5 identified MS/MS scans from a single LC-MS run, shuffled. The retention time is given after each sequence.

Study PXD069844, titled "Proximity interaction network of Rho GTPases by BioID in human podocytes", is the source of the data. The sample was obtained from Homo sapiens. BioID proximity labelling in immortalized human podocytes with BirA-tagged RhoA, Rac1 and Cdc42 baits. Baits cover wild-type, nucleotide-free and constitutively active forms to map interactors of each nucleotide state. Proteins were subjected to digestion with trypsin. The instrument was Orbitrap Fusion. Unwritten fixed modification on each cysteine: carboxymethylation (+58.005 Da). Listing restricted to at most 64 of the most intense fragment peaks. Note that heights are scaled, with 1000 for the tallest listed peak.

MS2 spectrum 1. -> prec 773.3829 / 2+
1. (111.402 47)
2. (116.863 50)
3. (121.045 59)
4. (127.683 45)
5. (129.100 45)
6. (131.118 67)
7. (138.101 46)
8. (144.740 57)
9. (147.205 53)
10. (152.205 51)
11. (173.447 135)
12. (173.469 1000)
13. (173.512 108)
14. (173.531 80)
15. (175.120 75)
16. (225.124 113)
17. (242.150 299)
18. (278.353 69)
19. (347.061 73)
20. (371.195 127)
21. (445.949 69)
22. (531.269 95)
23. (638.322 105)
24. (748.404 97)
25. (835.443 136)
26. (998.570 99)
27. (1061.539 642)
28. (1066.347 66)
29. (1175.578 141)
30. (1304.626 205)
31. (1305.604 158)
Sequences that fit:
1. LQENPESCLSIVR: 99%
What each peak is:
1. (111.402 47) ?
2. (116.863 50) ?
3. (121.045 59) ?
4. (127.683 45) ?
5. (129.100 45) ?
6. (131.118 67) ?
7. (138.101 46) ?
8. (144.740 57) ?
9. (147.205 53) ?
10. (152.205 51) ?
11. (173.447 135) ?
12. (173.469 1000) ?
13. (173.512 108) ?
14. (173.531 80) ?
15. (175.120 75) y1
16. (225.124 113) b2-NH3
17. (242.150 299) b2
18. (278.353 69) ?
19. (347.061 73) ?
20. (371.195 127) b3
21. (445.949 69) ?
22. (531.269 95) y9++
23. (638.322 105) ?
24. (748.404 97) y6
25. (835.443 136) y7
26. (998.570 99) ?
27. (1061.539 642) y9
28. (1066.347 66) ?
29. (1175.578 141) y10
30. (1304.626 205) y11
31. (1305.604 158) ?
RT (min): 93.5

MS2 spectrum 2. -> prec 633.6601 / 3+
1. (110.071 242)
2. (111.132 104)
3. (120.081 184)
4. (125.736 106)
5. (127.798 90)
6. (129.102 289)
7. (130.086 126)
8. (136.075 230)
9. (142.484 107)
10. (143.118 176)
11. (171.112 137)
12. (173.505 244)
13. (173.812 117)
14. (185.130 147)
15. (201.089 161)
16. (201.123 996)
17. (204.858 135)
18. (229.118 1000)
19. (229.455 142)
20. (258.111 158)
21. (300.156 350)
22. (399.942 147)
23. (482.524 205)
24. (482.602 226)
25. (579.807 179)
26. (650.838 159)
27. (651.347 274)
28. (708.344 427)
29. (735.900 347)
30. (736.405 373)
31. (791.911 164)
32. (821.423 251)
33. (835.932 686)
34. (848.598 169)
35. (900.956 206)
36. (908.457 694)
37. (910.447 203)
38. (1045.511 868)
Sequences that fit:
1. VEAEGLAALHSLTACLSR: 99%
What each peak is:
1. (110.071 242) imm H
2. (111.132 104) ?
3. (120.081 184) ?
4. (125.736 106) ?
5. (127.798 90) ?
6. (129.102 289) ?
7. (130.086 126) ?
8. (136.075 230) ?
9. (142.484 107) ?
10. (143.118 176) internal-GL-CO
11. (171.112 137) internal-GL
12. (173.505 244) ?
13. (173.812 117) ?
14. (185.130 147) internal-LA
15. (201.089 161) internal-EA
16. (201.123 996) a2
17. (204.858 135) ?
18. (229.118 1000) b2
19. (229.455 142) ?
20. (258.111 158) internal-AEG
21. (300.156 350) b3
22. (399.942 147) ?
23. (482.524 205) ?
24. (482.602 226) ?
25. (579.807 179) y10++
26. (650.838 159) y12++
27. (651.347 274) ?
28. (708.344 427) y6
29. (735.900 347) y14++
30. (736.405 373) y14++ M+1
31. (791.911 164) y15-NH3++
32. (821.423 251) y7
33. (835.932 686) y16++
34. (848.598 169) ?
35. (900.956 206) ?
36. (908.457 694) y8
37. (910.447 203) ?
38. (1045.511 868) y9
RT (min): 121.4

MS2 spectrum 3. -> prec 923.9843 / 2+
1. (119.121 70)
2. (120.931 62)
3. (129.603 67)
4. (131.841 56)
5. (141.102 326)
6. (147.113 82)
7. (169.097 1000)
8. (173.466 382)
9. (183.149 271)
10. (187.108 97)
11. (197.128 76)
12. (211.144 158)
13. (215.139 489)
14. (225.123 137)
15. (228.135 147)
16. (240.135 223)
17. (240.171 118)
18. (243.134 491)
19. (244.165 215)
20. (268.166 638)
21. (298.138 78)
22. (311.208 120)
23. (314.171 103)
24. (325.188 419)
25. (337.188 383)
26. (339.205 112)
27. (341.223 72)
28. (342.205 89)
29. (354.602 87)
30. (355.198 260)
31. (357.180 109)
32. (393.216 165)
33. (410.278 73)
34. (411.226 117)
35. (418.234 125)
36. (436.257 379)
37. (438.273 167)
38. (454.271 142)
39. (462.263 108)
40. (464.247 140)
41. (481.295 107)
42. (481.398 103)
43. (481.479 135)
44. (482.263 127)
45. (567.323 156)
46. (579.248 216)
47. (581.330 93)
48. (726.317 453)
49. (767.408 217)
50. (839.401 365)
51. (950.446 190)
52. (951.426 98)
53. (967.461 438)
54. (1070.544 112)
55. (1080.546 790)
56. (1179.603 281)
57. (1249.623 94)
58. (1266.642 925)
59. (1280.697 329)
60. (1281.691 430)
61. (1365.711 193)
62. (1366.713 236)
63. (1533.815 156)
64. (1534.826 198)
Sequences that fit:
1. ELAPAVSVLQLFCSSPK: 99%
What each peak is:
1. (119.121 70) ?
2. (120.931 62) ?
3. (129.603 67) ?
4. (131.841 56) ?
5. (141.102 326) internal-AP-CO
6. (147.113 82) y1
7. (169.097 1000) internal-AP
8. (173.466 382) ?
9. (183.149 271) ?
10. (187.108 97) internal-VS
11. (197.128 76) ?
12. (211.144 158) ?
13. (215.139 489) a2
14. (225.123 137) b2-H2O
15. (228.135 147) ?
16. (240.135 223) internal-APA
17. (240.171 118) ?
18. (243.134 491) b2
19. (244.165 215) y2
20. (268.166 638) internal-PAV
21. (298.138 78) ?
22. (311.208 120) ?
23. (314.171 103) b3
24. (325.188 419) ?
25. (337.188 383) ?
26. (339.205 112) internal-APAV
27. (341.223 72) ?
28. (342.205 89) ?
29. (354.602 87) ?
30. (355.198 260) internal-PAVS
31. (357.180 109) ?
32. (393.216 165) b4-H2O
33. (410.278 73) ?
34. (411.226 117) b4
35. (418.234 125) y4
36. (436.257 379) ?
37. (438.273 167) ?
38. (454.271 142) a5
39. (462.263 108) ?
40. (464.247 140) b5-H2O
41. (481.295 107) ?
42. (481.398 103) ?
43. (481.479 135) ?
44. (482.263 127) b5
45. (567.323 156) ?
46. (579.248 216) y5
47. (581.330 93) b6
48. (726.317 453) y6
49. (767.408 217) y14++
50. (839.401 365) y7
51. (950.446 190) y8-NH3
52. (951.426 98) ?
53. (967.461 438) y8
54. (1070.544 112) ?
55. (1080.546 790) y9
56. (1179.603 281) y10
57. (1249.623 94) y11-NH3
58. (1266.642 925) y11
59. (1280.697 329) ?
60. (1281.691 430) ?
61. (1365.711 193) y12
62. (1366.713 236) y12 M+1
63. (1533.815 156) y14
64. (1534.826 198) y14 M+1
RT (min): 153.1

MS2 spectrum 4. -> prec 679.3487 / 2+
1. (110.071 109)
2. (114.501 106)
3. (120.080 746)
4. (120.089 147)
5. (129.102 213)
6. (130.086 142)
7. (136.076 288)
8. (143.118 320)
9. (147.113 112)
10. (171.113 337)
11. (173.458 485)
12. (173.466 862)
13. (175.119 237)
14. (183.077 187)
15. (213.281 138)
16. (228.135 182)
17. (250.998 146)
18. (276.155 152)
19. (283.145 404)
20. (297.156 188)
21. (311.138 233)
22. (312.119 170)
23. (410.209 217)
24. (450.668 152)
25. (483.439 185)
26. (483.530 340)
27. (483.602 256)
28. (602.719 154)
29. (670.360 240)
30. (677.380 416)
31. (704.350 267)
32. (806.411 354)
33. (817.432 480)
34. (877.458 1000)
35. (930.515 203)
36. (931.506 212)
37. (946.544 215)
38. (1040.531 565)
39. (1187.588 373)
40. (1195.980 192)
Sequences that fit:
1. AVFYAEFQNIR: 99%
What each peak is:
1. (110.071 109) ?
2. (114.501 106) ?
3. (120.080 746) imm F
4. (120.089 147) ?
5. (129.102 213) ?
6. (130.086 142) ?
7. (136.076 288) imm Y
8. (143.118 320) a2
9. (147.113 112) ?
10. (171.113 337) b2
11. (173.458 485) ?
12. (173.466 862) ?
13. (175.119 237) y1
14. (183.077 187) ?
15. (213.281 138) ?
16. (228.135 182) ?
17. (250.998 146) ?
18. (276.155 152) ?
19. (283.145 404) ?
20. (297.156 188) ?
21. (311.138 233) ?
22. (312.119 170) ?
23. (410.209 217) internal-VFY
24. (450.668 152) ?
25. (483.439 185) ?
26. (483.530 340) ?
27. (483.602 256) ?
28. (602.719 154) ?
29. (670.360 240) ?
30. (677.380 416) y5
31. (704.350 267) ?
32. (806.411 354) y6
33. (817.432 480) ?
34. (877.458 1000) y7
35. (930.515 203) ?
36. (931.506 212) ?
37. (946.544 215) ?
38. (1040.531 565) y8
39. (1187.588 373) y9
40. (1195.980 192) ?
RT (min): 103.9

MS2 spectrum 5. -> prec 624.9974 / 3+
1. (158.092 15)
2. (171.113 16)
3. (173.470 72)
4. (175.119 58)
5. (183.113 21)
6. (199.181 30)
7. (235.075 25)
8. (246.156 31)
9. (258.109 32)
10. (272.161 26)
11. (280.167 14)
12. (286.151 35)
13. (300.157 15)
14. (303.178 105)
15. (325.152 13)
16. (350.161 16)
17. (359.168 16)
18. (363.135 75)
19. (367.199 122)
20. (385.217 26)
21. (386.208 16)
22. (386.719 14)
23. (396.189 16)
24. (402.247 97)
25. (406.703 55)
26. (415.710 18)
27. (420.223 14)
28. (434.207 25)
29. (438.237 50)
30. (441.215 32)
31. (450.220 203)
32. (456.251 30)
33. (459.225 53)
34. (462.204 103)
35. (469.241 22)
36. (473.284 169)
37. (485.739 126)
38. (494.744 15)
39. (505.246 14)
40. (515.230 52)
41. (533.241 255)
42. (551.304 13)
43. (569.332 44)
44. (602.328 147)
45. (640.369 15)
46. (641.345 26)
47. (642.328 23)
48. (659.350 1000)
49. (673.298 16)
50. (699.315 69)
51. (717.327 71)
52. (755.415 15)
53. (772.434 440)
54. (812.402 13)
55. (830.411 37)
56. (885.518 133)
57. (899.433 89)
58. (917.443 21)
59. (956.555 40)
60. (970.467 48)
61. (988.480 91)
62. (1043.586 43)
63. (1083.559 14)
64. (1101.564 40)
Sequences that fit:
1. M[Oxidation]SQVAPSLSALIGEAVGAR: 99%
What each peak is:
1. (158.092 15) y1-NH3
2. (171.113 16) internal-VA
3. (173.470 72) ?
4. (175.119 58) y1
5. (183.113 21) ?
6. (199.181 30) ?
7. (235.075 25) b2
8. (246.156 31) y2
9. (258.109 32) internal-GEA
10. (272.161 26) internal-LSA
11. (280.167 14) ?
12. (286.151 35) y3-NH3
13. (300.157 15) internal-IGE
14. (303.178 105) y3
15. (325.152 13) ?
16. (350.161 16) ?
17. (359.168 16) ?
18. (363.135 75) b3
19. (367.199 122) ?
20. (385.217 26) y4-NH3
21. (386.208 16) ?
22. (386.719 14) y8++
23. (396.189 16) ?
24. (402.247 97) y4
25. (406.703 55) ?
26. (415.710 18) ?
27. (420.223 14) ?
28. (434.207 25) a4
29. (438.237 50) ?
30. (441.215 32) ?
31. (450.220 203) ?
32. (456.251 30) ?
33. (459.225 53) ?
34. (462.204 103) b4
35. (469.241 22) b5-CH4SO
36. (473.284 169) y5
37. (485.739 126) ?
38. (494.744 15) ?
39. (505.246 14) a5
40. (515.230 52) b5-H2O
41. (533.241 255) b5
42. (551.304 13) ?
43. (569.332 44) internal-PSLSAL
44. (602.328 147) y6
45. (640.369 15) ?
46. (641.345 26) y7-H2O
47. (642.328 23) y7-NH3
48. (659.350 1000) y7
49. (673.298 16) ?
50. (699.315 69) b7-H2O
51. (717.327 71) b7
52. (755.415 15) ?
53. (772.434 440) y8
54. (812.402 13) b8-H2O
55. (830.411 37) b8
56. (885.518 133) y9
57. (899.433 89) b9-H2O
58. (917.443 21) b9
59. (956.555 40) y10
60. (970.467 48) b10-H2O
61. (988.480 91) b10
62. (1043.586 43) y11
63. (1083.559 14) b11-H2O
64. (1101.564 40) b11
RT (min): 137.2